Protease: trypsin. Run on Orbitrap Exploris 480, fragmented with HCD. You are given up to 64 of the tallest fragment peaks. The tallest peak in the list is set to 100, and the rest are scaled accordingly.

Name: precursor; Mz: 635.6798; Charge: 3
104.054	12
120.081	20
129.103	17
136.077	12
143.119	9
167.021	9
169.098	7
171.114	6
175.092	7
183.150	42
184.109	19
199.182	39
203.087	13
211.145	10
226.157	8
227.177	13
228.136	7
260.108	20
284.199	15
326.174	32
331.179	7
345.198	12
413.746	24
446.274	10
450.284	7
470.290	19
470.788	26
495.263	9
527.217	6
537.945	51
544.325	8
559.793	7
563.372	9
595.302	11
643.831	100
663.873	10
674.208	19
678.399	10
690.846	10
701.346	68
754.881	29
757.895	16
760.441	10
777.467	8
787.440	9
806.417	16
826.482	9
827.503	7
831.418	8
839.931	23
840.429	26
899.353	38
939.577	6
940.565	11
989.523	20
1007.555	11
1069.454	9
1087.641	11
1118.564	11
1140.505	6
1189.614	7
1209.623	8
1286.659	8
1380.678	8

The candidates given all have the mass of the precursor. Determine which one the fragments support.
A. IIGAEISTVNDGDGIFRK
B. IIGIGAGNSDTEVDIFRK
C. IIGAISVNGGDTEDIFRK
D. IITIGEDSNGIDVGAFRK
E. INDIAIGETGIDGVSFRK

IIGIGAGNSDTEVDIFRK, listed as B.

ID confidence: 0.99
Identified fragments:
* 450.284 = y(3) +FRK
* 563.372 = y(4) +I
* 678.399 = y(5) +D
* 777.467 = y(6) +V
* 1007.555 = y(8) +TE
* 1209.623 = y(10) +SD
* 1380.678 = y(12) +GN
* 690.846 = y(12) 2+
* 754.881 = y(14) 2+ +GA
* 839.931 = y(16) 2+ +GI
* 227.177 = b(2) +II
* 284.199 = b(3) +G
* 129.103 = y(1)-H2O
* 760.441 = y(6)-NH3
* 831.418 = y(16)-NH3 2+
* 199.182 = a(2)
* 228.136 = internal GIG
* 120.081 = imm F
* 840.429 = y(16) 2+ isotope